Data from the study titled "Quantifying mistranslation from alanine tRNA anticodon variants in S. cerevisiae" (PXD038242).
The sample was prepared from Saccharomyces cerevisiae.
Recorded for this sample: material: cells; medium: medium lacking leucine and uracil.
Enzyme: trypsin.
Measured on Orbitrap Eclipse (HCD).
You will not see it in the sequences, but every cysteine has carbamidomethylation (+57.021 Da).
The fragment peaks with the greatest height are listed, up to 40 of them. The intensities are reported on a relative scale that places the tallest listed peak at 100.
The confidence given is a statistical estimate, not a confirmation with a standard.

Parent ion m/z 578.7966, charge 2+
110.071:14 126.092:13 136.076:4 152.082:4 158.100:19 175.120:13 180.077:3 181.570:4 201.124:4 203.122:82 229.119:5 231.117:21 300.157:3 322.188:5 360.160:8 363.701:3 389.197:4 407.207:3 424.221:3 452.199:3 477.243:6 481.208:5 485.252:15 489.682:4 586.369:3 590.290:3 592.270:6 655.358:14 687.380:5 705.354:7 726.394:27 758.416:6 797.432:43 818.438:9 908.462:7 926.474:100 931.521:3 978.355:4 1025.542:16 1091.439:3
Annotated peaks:
| m/z | ion |
|---|---|
| 175.120 | y1 +R |
| 322.188 | y2 +F |
| 485.252 | y3 +Y |
| 655.358 | y4 +K[Acetyl] |
| 726.394 | y5 +A |
| 363.701 | y5^2+ |
| 797.432 | y6 +A |
| 926.474 | y7 +E |
| 1025.542 | y8 +V |
| 231.117 | b2 +MV |
| 360.160 | b3 +E |
| 908.462 | y7-18 |
| 203.122 | a2 |
| 201.124 | int VE-28 |
| 229.119 | int VE |
| 300.157 | int VEA |
| 126.092 | immonium K(ac)-17 |
| 136.076 | immonium Y |
Matches:
1. MVEAAK[Acetyl]YFR (high)
Modifications: acetylation on K6 | Chemical formula: C53H81N13O14S | Monoisotopic mass: 1155.5747 Da | Precursor mass error: +3.4 ppm | Matched intensity: 76% | From protein: 5-methyltetrahydropteroyltriglutamate--homocysteine methyltransferase (MET6, P05694) | Species: Saccharomyces cerevisiae | Neutral mass: 1155.579 Da | Peptide ends: one end was not made by the enzyme | Residues whose order the peaks leave open: none